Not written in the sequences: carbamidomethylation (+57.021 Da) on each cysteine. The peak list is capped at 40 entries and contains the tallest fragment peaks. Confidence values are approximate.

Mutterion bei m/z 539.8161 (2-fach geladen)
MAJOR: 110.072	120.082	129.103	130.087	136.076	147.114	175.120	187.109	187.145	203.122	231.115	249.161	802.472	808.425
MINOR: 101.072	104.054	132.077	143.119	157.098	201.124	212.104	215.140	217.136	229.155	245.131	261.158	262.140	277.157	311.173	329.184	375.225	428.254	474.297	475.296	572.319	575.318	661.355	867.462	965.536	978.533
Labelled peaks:
129.10 y1-H2O+
130.09 y1-NH3+
136.08 imm Y
147.11 y1+
249.16 a2+
262.14 y2+
277.16 b2+
329.18 internal GATV
375.23 y3+
474.30 y4+
802.47 y8+
965.54 y9+
Best hit: LYGATVVLDK
Estimated confidence: very strong, 99%
Modified residues: none
Chemical formula: C50H83N11O15
Mass error: +9.9 ppm
Matched intensity: 43%
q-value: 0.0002
Protein's organism: Candida albicans
Order taken from the database: G3-V6

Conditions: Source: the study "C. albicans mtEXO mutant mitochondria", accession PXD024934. The sample analysed here came from Candida albicans. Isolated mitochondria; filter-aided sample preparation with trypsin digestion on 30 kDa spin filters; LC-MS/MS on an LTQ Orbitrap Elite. Recorded for this sample: material: isolated mitochondria; extract: FASP trypsin digest. Proteolysis was carried out with trypsin. These are HCD spectra acquired on LTQ Orbitrap Elite.